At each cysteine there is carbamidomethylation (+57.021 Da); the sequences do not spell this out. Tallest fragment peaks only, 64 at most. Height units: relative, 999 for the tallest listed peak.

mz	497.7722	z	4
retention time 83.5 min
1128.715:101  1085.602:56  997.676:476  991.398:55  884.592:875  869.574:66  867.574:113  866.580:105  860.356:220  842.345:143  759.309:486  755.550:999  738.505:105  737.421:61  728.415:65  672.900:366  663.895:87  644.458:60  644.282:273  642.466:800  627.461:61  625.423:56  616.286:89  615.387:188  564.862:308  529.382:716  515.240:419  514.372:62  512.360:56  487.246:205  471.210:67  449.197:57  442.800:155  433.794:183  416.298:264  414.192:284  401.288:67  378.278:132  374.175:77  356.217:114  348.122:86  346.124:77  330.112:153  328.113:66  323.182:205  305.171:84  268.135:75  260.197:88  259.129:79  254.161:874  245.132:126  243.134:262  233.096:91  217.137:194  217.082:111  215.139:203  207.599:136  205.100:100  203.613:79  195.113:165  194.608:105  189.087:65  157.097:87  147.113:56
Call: RPCTEDTMLELLLRLK
Chance of being right: 0.99
Chemical formula: C85H150N24O26S2
Theoretical neutral mass: 1987.0595 Da
Error: +0.1 ppm
Share of listed intensity explained: 88%
Bond coverage: 14 of 15
Source protein: Zinc finger protein Rlf (RLF, Q13129)
Protein positions: 1053-1068
Organism: Homo sapiens
Measured neutral mass: 1987.060 Da
Order not shown by the fragments: R1-P2
Peak assignments:
1128.715:101[y9]  1085.602:56[n/a]  997.676:476[y8]  991.398:55[b8]  884.592:875[y7]  869.574:66[n/a]  867.574:113[y7-NH3]  866.580:105[y7-H2O]  860.356:220[b7]  842.345:143[b7-H2O]  759.309:486[b6]  755.550:999[y6]  738.505:105[n/a]  737.421:61[y12(2+)]  728.415:65[y12-H2O(2+)]  672.900:366[y11(2+)]  663.895:87[y11-H2O(2+)]  644.458:60[n/a]  644.282:273[b5]  642.466:800[y5]  627.461:61[n/a]  625.423:56[n/a]  616.286:89[a5]  615.387:188[y10(2+)]  564.862:308[y9(2+)]  529.382:716[y4]  515.240:419[b4]  514.372:62[n/a]  512.360:56[y4-NH3]  487.246:205[a4]  471.210:67[n/a]  449.197:57[n/a]  442.800:155[y7(2+)]  433.794:183[y7-H2O(2+)]  416.298:264[y3]  414.192:284[b3]  401.288:67[n/a]  378.278:132[y6(2+)]  374.175:77[MLE internal]  356.217:114[LEL internal]  348.122:86[DTM internal]  346.124:77[TED internal]  330.112:153[DTM-H2O internal]  328.113:66[TED-H2O internal]  323.182:205[n/a]  305.171:84[n/a]  268.135:75[n/a]  260.197:88[y2]  259.129:79[n/a]  254.161:874[b2]  245.132:126[ML internal]  243.134:262[LE internal]  233.096:91[TM internal]  217.137:194[ML-CO internal]  217.082:111[DT internal]  215.139:203[LE-CO internal]  207.599:136[b3(2+)]  205.100:100[TM-CO internal]  203.613:79[n/a]  195.113:165[n/a]  194.608:105[n/a]  189.087:65[DT-CO internal]  157.097:87[n/a]  147.113:56[y1]

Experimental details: Sample species: Homo sapiens. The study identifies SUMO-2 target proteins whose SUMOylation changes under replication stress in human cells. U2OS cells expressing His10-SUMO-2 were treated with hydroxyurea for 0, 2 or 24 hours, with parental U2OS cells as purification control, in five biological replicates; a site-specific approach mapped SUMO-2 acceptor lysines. Recorded for this sample: strain: U2OS; treatment: untreated; time: 0 h; extract: His10-SUMO-2 conjugate purification (denaturing). The protease used was trypsin. The method of fragmentation was HCD.